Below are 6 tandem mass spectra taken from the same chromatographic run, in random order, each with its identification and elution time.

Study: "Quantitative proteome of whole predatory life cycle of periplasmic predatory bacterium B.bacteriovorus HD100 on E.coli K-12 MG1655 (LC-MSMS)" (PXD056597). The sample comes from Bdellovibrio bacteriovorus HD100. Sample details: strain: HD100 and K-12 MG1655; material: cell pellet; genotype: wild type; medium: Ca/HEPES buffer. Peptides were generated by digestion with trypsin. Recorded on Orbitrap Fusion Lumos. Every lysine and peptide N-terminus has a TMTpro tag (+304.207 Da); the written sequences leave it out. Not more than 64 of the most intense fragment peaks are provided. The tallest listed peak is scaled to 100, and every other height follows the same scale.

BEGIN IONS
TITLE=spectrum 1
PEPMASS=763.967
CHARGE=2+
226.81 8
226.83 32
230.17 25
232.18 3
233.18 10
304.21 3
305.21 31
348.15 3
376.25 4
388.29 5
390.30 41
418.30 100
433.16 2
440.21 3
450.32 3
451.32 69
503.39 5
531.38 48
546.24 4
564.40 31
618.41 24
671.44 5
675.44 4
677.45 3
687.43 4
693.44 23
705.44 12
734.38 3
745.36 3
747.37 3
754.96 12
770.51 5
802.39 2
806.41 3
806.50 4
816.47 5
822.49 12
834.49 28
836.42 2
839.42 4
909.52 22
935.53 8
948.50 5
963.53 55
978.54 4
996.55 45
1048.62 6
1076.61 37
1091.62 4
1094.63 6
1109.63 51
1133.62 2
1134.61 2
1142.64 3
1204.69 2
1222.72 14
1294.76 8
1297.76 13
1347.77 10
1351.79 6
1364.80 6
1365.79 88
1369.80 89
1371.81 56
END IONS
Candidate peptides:
- IISSEEIK (99%)
Fragment assignments: 305.21 cleaved tag, 390.30 a1, 418.30 b1, 433.16 internal SSEE, 451.32 y1, 503.39 a2, 531.38 b2, 564.40 y2, 618.41 b3, 675.44 y3-H2O, 677.45 a4, 687.43 b4-H2O, 693.44 y3, 705.44 b4, 754.96 parent-H2O^2, 806.50 a5, 816.47 b5-H2O, 822.49 y4, 834.49 b5, 909.52 y5, 935.53 a6, 963.53 b6, 978.54 y6-H2O, 996.55 y6, 1048.62 a7, 1076.61 b7, 1091.62 y7-H2O, 1109.63 y7
Recorded at 63.6 min

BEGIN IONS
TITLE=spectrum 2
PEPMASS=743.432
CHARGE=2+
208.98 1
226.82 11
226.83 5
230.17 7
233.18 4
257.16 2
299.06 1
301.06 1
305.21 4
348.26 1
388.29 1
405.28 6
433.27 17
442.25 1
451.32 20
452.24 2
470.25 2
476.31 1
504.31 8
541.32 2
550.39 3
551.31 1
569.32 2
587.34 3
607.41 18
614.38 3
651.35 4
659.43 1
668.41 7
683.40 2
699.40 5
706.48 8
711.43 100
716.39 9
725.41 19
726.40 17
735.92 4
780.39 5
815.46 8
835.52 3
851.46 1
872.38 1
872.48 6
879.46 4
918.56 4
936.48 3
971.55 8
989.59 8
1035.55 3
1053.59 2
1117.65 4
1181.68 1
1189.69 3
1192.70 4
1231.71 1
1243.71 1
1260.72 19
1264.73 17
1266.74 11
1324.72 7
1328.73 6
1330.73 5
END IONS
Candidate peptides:
- QAM[Oxidation]EVGVK (99%)
Fragment assignments: 305.21 cleaved tag, 405.28 a1, 433.27 b1, 451.32 y1, 476.31 a2, 504.31 b2, 550.39 y2, 587.34 b3-CH4SO, 607.41 y3, 651.35 b3, 706.48 y4, 711.43 parent-CH4SO^2, 716.39 b4-CH4SO, 780.39 b4, 815.46 b5-CH4SO, 835.52 y5, 851.46 a5, 872.48 b6-CH4SO, 879.46 b5, 918.56 y6-CH4SO, 936.48 b6, 971.55 b7-CH4SO, 989.59 y7-CH4SO, 1035.55 b7, 1053.59 y7
Recorded at 43.8 min

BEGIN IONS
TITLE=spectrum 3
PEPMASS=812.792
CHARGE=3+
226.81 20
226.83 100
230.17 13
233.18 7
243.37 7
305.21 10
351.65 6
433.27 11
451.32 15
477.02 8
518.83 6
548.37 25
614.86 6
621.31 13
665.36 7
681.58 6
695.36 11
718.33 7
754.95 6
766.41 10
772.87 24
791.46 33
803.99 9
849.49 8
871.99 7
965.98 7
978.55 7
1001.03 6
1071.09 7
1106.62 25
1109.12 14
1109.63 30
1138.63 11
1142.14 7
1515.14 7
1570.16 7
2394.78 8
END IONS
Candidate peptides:
- QFDAVLSDEKM[Oxidation]PK (99%)
Fragment assignments: 305.21 cleaved tag, 433.27 b1, 451.32 y1, 548.37 y2, 695.36 b3, 766.41 b4, 791.46 parent-CH4SO^3, 978.55 b6
Recorded at 65.4 min

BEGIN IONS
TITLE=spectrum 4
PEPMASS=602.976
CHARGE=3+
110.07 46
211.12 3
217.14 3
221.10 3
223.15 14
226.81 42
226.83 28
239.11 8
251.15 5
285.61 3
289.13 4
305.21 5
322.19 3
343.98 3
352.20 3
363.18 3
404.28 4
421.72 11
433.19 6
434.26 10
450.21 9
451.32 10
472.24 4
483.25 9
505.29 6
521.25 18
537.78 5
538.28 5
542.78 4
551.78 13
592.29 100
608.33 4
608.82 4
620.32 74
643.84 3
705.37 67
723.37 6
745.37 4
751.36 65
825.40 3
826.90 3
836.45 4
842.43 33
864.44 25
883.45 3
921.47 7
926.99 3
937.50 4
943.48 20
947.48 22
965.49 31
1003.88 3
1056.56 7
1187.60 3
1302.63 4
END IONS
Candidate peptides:
- EADMLTHIAASGMR (99%)
Fragment assignments: 110.07 imm(H), 211.12 internal TH-CO, 221.10 internal TH-H2O, 223.15 internal HI-CO, 239.11 internal TH, 251.15 internal HI, 289.13 y2-NH3, 305.21 cleaved tag, 322.19 internal HIA, 352.20 internal LTH, 363.18 y3, 421.72 y8^2, 433.19 y4-NH3, 434.26 b1, 450.21 y4, 472.24 y9^2, 505.29 b2, 521.25 y5, 542.78 b7-H2O^2, 551.78 b7^2, 592.29 y6, 608.33 b8^2, 608.82 b8^2 isotope, 620.32 b3, 643.84 b9^2, 705.37 y7, 723.37 a4, 751.36 b4, 825.40 y8-NH3, 836.45 a5, 842.43 y8, 864.44 b5, 937.50 a6, 943.48 y9, 947.48 b6-H2O, 965.49 b6, 1056.56 y10, 1187.60 y11, 1302.63 y12
Recorded at 67.7 min

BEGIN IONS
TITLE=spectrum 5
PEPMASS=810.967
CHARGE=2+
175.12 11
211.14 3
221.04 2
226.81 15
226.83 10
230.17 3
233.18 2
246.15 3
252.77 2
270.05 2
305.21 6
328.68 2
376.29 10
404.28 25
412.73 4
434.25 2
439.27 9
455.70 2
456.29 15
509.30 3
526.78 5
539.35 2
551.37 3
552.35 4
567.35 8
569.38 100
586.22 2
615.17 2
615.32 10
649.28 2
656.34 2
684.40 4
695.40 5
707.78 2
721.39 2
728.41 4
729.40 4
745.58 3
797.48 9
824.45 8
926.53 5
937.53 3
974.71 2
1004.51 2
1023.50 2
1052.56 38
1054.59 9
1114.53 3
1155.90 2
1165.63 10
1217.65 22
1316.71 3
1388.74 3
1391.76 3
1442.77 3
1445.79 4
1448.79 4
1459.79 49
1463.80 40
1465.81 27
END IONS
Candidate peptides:
- VYQELDLPLAR (99%)
Fragment assignments: 175.12 y1, 211.14 internal LP, 246.15 y2, 305.21 cleaved tag, 376.29 a1, 404.28 b1, 439.27 y4-NH3, 456.29 y4, 539.35 a2, 552.35 y5-NH3, 567.35 b2, 569.38 y5, 684.40 y6, 695.40 b3, 797.48 y7, 824.45 b4, 926.53 y8, 937.53 b5, 1052.56 b6, 1054.59 y9, 1165.63 b7, 1217.65 y10
Recorded at 80.8 min

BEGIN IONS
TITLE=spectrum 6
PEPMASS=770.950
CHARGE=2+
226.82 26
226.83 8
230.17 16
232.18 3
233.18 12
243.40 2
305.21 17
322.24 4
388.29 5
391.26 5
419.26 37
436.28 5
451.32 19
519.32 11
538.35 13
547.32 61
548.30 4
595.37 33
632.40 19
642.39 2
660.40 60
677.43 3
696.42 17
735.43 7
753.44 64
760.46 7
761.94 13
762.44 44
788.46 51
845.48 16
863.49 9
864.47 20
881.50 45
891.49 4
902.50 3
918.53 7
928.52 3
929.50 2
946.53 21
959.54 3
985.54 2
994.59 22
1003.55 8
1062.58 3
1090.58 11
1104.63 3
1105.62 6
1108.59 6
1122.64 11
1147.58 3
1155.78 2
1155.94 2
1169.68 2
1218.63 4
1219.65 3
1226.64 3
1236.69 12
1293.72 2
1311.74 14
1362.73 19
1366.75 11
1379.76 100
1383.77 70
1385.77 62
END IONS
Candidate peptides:
- NQIQGTGSK (99%)
Fragment assignments: 305.21 cleaved tag, 391.26 a1, 419.26 b1, 451.32 y1, 519.32 a2, 538.35 y2, 547.32 b2, 595.37 y3, 632.40 a3, 642.39 b3-H2O, 660.40 b3, 696.42 y4, 735.43 y5-H2O, 753.44 y5, 760.46 a4, 761.94 parent-H2O^2, 762.44 parent-NH3^2, 788.46 b4, 845.48 b5, 863.49 y6-H2O, 864.47 y6-NH3, 881.50 y6, 918.53 a6, 928.52 b6-H2O, 929.50 b6-NH3, 946.53 b6, 985.54 b7-H2O, 994.59 y7, 1003.55 b7, 1090.58 b8, 1104.63 y8-H2O, 1105.62 y8-NH3, 1122.64 y8
Recorded at 37.1 min